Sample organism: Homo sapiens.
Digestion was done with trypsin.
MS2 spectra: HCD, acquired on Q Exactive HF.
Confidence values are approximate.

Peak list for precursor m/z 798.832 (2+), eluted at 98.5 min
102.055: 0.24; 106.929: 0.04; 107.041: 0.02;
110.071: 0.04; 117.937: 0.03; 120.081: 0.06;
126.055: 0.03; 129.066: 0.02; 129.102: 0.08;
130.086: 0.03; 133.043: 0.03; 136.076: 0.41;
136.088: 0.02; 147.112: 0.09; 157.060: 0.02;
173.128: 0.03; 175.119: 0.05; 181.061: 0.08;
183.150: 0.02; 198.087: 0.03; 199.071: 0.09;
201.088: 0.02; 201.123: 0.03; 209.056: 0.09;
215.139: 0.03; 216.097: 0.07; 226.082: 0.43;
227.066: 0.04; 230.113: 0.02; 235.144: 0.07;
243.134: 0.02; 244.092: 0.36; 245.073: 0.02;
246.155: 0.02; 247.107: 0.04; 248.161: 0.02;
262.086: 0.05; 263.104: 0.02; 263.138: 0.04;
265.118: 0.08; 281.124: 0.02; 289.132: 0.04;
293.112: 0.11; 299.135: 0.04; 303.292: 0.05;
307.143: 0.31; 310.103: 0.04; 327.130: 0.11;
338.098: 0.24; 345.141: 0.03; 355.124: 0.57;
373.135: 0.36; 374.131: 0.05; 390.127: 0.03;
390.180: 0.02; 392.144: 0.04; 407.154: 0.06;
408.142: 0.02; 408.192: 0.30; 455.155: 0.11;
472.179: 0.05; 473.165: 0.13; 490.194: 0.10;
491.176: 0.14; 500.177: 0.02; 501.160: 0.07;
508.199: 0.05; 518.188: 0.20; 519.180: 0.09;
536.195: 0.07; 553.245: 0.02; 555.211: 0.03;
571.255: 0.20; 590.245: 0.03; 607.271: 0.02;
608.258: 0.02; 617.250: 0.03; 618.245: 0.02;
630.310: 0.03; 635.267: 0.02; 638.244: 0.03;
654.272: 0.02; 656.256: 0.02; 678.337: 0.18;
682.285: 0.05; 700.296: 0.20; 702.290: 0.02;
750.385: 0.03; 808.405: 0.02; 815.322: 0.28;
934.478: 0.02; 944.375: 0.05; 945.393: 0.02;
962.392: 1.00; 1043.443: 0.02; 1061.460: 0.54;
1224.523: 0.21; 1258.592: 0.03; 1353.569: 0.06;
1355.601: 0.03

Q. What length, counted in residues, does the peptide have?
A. Peptide length = 12 residues.

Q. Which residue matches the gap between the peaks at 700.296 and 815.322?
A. A gap of 115.026 fits aspartate (D), residue mass 115.027.

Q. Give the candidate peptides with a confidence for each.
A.
  ENEYVFDEYTC[+57.0215]K (confidence 99%)

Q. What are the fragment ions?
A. 102.055 is a1; 120.081 is F immonium; 129.102 is y1-H2O; 130.086 is y1-NH3; 133.043 is C(cam) immonium; 136.076 is Y immonium; 147.112 is y1; 216.097 is a2; 226.082 is b2-H2O; 227.066 is b2-NH3; 235.144 is YV-CO internal; 244.092 is b2; 247.107 is YT-H2O internal; 262.086 is TC[+57.0215] internal; 263.104 is FD internal; 263.138 is YV internal; 265.118 is YT internal; 289.132 is y2-H2O; 293.112 is EY internal; 307.143 is y2; 345.141 is a3; 355.124 is b3-H2O; 373.135 is b3; 374.131 is FDE-H2O internal; 390.127 is DEY-H2O internal; 390.180 is y3-H2O; 392.144 is FDE internal; 407.154 is NEY internal; 408.142 is DEY internal; 408.192 is y3; 518.188 is b4-H2O; 536.195 is b4; 553.245 is y4-H2O; 555.211 is FDEY internal; 571.255 is y4; 607.271 is a5; 617.250 is b5-H2O; 618.245 is b5-NH3; 635.267 is b5; 682.285 is y5-H2O; 700.296 is y5; 815.322 is y6; 944.375 is y7-H2O; 962.392 is y7; 1043.443 is y8-H2O; 1061.460 is y8; 1224.523 is y9; 1353.569 is y10

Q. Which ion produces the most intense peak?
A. mz=962.392; ion=y7; description=the last 7 residues (FDEYTCK), charge 1+

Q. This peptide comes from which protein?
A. Metabotropic glutamate receptor 5 (GRM5, P41594), residues 539 to 550.